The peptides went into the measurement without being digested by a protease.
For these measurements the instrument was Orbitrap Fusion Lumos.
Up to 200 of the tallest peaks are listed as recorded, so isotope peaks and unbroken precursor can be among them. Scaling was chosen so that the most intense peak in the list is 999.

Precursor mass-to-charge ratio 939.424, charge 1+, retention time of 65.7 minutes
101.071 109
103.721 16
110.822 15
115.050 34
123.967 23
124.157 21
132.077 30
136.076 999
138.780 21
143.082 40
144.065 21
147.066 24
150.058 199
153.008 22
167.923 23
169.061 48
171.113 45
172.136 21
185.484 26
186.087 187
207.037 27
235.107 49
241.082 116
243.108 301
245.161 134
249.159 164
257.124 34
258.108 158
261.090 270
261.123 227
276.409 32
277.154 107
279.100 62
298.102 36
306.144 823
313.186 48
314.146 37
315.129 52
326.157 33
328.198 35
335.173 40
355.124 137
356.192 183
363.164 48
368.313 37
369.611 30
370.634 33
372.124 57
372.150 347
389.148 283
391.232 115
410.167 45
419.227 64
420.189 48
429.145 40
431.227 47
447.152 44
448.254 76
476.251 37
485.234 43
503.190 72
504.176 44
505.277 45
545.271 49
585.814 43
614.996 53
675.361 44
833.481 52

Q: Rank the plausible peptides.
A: AAYLGGQEM - 99%

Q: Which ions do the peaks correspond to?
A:
150.058,y1
279.100,y2
143.082,b2
306.144,b3
419.227,b4
476.251,b5
261.090,y2-18
389.148,y3-18
447.152,y4-17
503.190,y5-18
504.176,y5-17
391.232,a4
448.254,a5
243.108,int(GGQ)
315.129,int(GQE)
356.192,int(LGGQ)
372.150,int(GGQE)
101.071,immonium Q
136.076,immonium Y

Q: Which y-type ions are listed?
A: y1 and y2.